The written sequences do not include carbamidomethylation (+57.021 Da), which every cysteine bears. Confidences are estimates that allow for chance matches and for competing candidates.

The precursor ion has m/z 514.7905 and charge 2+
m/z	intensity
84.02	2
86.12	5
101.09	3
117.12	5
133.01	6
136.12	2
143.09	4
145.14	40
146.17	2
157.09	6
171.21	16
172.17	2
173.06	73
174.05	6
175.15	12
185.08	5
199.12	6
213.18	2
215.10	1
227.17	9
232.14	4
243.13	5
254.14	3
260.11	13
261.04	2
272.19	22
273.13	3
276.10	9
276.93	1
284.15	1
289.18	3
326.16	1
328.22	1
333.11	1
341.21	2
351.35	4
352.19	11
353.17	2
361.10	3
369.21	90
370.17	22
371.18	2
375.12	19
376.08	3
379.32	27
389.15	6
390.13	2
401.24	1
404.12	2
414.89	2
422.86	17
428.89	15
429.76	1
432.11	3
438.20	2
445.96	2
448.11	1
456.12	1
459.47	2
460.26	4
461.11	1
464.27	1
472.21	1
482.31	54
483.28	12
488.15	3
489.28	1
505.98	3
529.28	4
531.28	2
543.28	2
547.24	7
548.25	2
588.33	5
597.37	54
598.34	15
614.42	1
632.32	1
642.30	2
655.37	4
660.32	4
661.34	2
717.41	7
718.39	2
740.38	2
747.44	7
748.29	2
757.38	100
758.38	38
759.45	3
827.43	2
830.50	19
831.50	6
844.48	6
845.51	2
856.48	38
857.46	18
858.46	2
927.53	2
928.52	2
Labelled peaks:
757.38  y7
369.21  b4
482.31  b5
597.37  b6
758.38  y7 iso1
379.32  y7^2
370.17  b4 iso1
272.19  b3
422.86  y8^2
598.34  b6 iso1
175.15  y1
483.28  b5 iso1
352.19  b4-NH3
547.24  y5
844.48  y8
185.08  b2
86.12  immonium L/I
232.14  y2
351.35  b4-H2O
660.32  y6
529.28  y5-H2O
254.14  b3-H2O
845.51  y8 iso1
353.17  b4-NH3 iso1
740.38  y7-NH3
548.25  y5 iso1
661.34  y6 iso1
Proposed peptides: {"AISPIDSLGR": "55%", "AISIPDSLGR": "10%", "ALSIPDSLGR": "10%", "something else": "25%"}
Observed mass: 1027.566 Da

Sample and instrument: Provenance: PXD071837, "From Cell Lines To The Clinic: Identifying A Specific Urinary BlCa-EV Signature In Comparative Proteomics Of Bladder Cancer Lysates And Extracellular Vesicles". Organism of origin: Homo sapiens. The proteins underwent trypsin digestion. Note that the data were acquired on Orbitrap Eclipse with HCD fragmentation. Fragment m/z values are accurate only to about 0.5.